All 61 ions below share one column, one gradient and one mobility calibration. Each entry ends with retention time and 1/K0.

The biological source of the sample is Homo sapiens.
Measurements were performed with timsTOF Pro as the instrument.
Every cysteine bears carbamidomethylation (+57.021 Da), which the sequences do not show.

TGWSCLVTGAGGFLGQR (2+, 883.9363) RT 81.1 min; 1/K0 = 1.089
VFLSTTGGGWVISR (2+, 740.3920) RT 70.2 min; 1/K0 = 1.019
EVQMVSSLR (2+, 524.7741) RT 39.1 min; 1/K0 = 0.857
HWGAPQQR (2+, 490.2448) RT 14.3 min; 1/K0 = 0.806
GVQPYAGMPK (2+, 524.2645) RT 34.2 min; 1/K0 = 0.863
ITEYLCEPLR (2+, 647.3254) RT 53.1 min; 1/K0 = 0.935
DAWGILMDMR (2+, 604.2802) RT 88.6 min; 1/K0 = 0.907
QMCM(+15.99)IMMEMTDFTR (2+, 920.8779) RT 81.0 min; 1/K0 = 1.089
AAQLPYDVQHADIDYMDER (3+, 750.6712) RT 62.1 min; 1/K0 = 0.914
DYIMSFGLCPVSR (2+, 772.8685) RT 79.6 min; 1/K0 = 1.037
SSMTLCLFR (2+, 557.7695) RT 64.1 min; 1/K0 = 0.888
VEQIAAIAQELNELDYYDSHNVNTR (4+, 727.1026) RT 87.3 min; 1/K0 = 0.963
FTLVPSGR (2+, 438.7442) RT 44.7 min; 1/K0 = 0.797
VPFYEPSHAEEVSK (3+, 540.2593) RT 39.2 min; 1/K0 = 0.873
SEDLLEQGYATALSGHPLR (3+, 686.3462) RT 69.8 min; 1/K0 = 0.967
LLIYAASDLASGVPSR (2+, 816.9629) RT 82.1 min; 1/K0 = 1.072
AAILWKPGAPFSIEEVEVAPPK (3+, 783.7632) RT 83.4 min; 1/K0 = 0.927
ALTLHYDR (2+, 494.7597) RT 29.5 min; 1/K0 = 0.865
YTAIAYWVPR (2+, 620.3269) RT 65.9 min; 1/K0 = 0.934
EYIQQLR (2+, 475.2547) RT 33.4 min; 1/K0 = 0.845
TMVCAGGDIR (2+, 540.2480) RT 30.1 min; 1/K0 = 0.868
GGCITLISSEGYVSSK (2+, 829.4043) RT 55.8 min; 1/K0 = 1.071
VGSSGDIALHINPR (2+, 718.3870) RT 41.2 min; 1/K0 = 1.055
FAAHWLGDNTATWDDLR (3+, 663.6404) RT 70.7 min; 1/K0 = 0.856
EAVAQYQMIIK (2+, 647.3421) RT 53.5 min; 1/K0 = 0.947
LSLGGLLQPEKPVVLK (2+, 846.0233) RT 72.8 min; 1/K0 = 1.171
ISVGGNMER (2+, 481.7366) RT 28.0 min; 1/K0 = 0.815
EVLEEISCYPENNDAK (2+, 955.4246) RT 53.0 min; 1/K0 = 1.130
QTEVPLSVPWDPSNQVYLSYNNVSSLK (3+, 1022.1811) RT 93.5 min; 1/K0 = 1.075
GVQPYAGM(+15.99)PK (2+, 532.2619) RT 22.6 min; 1/K0 = 0.854
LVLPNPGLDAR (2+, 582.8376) RT 57.9 min; 1/K0 = 0.934
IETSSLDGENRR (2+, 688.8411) RT 21.6 min; 1/K0 = 0.932
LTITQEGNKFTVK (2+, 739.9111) RT 43.2 min; 1/K0 = 1.054
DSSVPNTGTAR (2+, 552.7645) RT 19.8 min; 1/K0 = 0.845
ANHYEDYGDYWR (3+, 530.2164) RT 43.2 min; 1/K0 = 0.805
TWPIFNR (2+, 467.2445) RT 57.3 min; 1/K0 = 0.801
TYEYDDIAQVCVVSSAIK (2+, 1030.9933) RT 73.1 min; 1/K0 = 1.214
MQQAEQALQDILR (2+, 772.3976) RT 71.1 min; 1/K0 = 1.029
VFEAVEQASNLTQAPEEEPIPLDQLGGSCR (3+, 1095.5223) RT 85.3 min; 1/K0 = 1.074
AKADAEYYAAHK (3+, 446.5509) RT 14.4 min; 1/K0 = 0.762
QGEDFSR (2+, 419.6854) RT 14.2 min; 1/K0 = 0.786
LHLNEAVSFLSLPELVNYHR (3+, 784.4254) RT 88.3 min; 1/K0 = 1.042
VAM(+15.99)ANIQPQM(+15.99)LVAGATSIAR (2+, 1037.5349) RT 68.6 min; 1/K0 = 1.204
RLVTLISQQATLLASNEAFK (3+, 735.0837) RT 76.6 min; 1/K0 = 1.000
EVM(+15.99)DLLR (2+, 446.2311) RT 39.4 min; 1/K0 = 0.812
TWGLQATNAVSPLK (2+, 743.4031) RT 62.7 min; 1/K0 = 1.023
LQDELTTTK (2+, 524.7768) RT 27.7 min; 1/K0 = 0.850
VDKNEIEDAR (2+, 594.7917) RT 20.9 min; 1/K0 = 0.909
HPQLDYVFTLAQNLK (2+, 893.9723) RT 80.2 min; 1/K0 = 1.138
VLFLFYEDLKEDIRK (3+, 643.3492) RT 76.8 min; 1/K0 = 0.890
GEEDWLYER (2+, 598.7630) RT 50.5 min; 1/K0 = 0.903
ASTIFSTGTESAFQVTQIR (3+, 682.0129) RT 75.2 min; 1/K0 = 0.947
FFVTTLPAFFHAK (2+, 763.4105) RT 82.3 min; 1/K0 = 1.104
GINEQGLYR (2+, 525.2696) RT 32.5 min; 1/K0 = 0.845
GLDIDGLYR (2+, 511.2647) RT 58.3 min; 1/K0 = 0.847
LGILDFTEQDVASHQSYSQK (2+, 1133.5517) RT 68.2 min; 1/K0 = 1.229
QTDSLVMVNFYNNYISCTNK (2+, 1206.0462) RT 83.7 min; 1/K0 = 1.284
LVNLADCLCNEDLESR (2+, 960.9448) RT 67.3 min; 1/K0 = 1.123
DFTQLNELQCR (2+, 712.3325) RT 55.9 min; 1/K0 = 0.982
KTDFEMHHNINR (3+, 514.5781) RT 19.2 min; 1/K0 = 0.807
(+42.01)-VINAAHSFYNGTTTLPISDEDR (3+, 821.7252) RT 103.1 min; 1/K0 = 0.966